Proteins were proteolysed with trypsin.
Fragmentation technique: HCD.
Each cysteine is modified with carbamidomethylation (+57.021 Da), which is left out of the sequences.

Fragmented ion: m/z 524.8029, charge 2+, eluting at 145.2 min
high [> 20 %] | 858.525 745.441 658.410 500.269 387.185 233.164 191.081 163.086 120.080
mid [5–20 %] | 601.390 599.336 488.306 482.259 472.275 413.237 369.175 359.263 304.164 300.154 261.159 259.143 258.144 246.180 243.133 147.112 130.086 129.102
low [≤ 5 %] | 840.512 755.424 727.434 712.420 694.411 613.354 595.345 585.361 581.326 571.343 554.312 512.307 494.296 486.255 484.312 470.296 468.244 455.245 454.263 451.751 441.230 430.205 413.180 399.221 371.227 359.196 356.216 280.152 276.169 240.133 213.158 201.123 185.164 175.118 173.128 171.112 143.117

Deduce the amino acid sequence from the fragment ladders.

The neutral mass calculated from the precursor m/z 524.8029 and charge 2+ is 1047.591 Da.

Reading the y ions from the C-terminus, with water plus a proton (19.018) as the start:
y1 147.112: +128.094 = K
y2 246.180: +99.068 = V
y3 359.263: +113.083 = L/I
y4 488.306: +129.043 = E
y5 601.390: +113.084 = L/I
y6 658.410: +57.020 = G
y7 745.441: +87.031 = S
y8 858.525: +113.084 = L/I
Difference between MH+ and the last y ion: 190.07 = F with the terminal +43.01

Start at 1.007 (a proton) and follow the b series from the N-terminus:
b1 191.081: +190.074 = F with the terminal +43.01
b2 304.164: +113.083 = L/I

The peptide assignment is [Carbamyl]-FLSGLELVK, for which the calculated mass is 1047.596 Da. Telling L from I takes more than these masses.

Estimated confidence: 99%
Annotation: 120.080 is F immonium; 129.102 is y1-H2O+; 130.086 is y1-NH3+; 143.117 is int GL-CO; 147.112 is y1+; 163.086 is a1+; 171.112 is int GL; 173.128 is int LS-CO; 185.164 is int LV-CO; 191.081 is b1+; 201.123 is int LS; 213.158 is int LV; 240.133 is int LSG-H2O; 243.133 is int LE; 246.180 is y2+; 258.144 is int LSG; 276.169 is a2+; 300.154 is int GLE; 304.164 is b2+; 356.216 is int LEL; 359.263 is y3+; 371.227 is int LSGL; 387.185 is int SGLE; 413.237 is int GLEL; 430.205 is b4-H2O+; 470.296 is y4-H2O+; 488.306 is y4+; 601.390 is y5+; 658.410 is y6+; 727.434 is y7-H2O+; 745.441 is y7+; 840.512 is y8-H2O+; 858.525 is y8+